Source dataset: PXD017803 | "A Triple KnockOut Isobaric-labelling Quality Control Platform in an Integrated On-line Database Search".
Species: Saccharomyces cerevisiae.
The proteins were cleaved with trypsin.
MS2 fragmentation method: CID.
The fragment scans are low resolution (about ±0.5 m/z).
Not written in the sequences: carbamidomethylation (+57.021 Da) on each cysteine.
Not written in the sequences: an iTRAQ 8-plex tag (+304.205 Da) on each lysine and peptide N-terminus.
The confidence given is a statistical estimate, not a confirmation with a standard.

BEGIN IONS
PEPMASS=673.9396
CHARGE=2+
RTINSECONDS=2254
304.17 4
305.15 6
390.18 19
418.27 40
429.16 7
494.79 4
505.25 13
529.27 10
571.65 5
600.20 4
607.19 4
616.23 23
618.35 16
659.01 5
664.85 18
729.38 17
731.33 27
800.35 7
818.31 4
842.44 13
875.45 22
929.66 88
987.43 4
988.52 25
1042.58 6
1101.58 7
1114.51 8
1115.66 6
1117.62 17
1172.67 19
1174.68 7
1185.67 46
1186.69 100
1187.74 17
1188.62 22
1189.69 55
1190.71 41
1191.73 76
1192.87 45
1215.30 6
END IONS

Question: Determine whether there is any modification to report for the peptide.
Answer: Modifications to report: none.

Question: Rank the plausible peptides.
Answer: LSLISGIIAR
Assignment confidence: 0.99

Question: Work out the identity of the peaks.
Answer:
mz,ion
529.27,y5+
616.23,y6+ +S
729.38,y7+ +I
842.44,y8+ +L
929.66,y9+ +S
418.27,b1+ +L
505.25,b2+ +S
618.35,b3+ +L
731.33,b4+ +I
818.31,b5+ +S
875.45,b6+ +G
988.52,b7+ +I
1101.58,b8+ +I
1172.67,b9+ +A
600.20,b3-H2O+
800.35,b5-H2O+
390.18,a1+
664.85,prec-H2O++

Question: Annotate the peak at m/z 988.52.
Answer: mz=988.52; ion=b7+; description=the first 7 residues (LSLISGI), charge 1+